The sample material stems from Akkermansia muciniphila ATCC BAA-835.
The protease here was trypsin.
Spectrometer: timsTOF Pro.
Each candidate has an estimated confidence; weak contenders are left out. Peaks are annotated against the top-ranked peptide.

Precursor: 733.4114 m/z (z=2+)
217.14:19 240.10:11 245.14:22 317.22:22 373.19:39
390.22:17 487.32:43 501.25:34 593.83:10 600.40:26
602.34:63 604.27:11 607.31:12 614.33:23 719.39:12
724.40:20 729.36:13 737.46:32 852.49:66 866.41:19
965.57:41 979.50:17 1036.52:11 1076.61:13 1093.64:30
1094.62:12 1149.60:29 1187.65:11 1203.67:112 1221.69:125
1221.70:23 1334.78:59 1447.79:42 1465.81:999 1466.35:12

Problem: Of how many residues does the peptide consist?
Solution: A total of 13 residues.

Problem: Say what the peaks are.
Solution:
1465.81  precursor
1203.67  y11-H2O
852.49  y8
602.34  y11-H2O++
1334.78  y12
487.32  y5
965.57  y9
373.19  b3
501.25  b4
737.46  y7
1093.64  y10
1149.60  b10
600.40  y6
614.33  b5
1221.70  y11
317.22  y3
724.40  precursor-H2O++
866.41  b7
217.14  a2
979.50  b8
729.36  b6
1076.61  y10-NH3
1036.52  b9

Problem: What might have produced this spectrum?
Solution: MIQQIDHIGIAVK
ID confidence: 99%

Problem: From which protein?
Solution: Methylmalonyl-CoA epimerase (Amuc_0200, B2UM95), residues 1 to 13.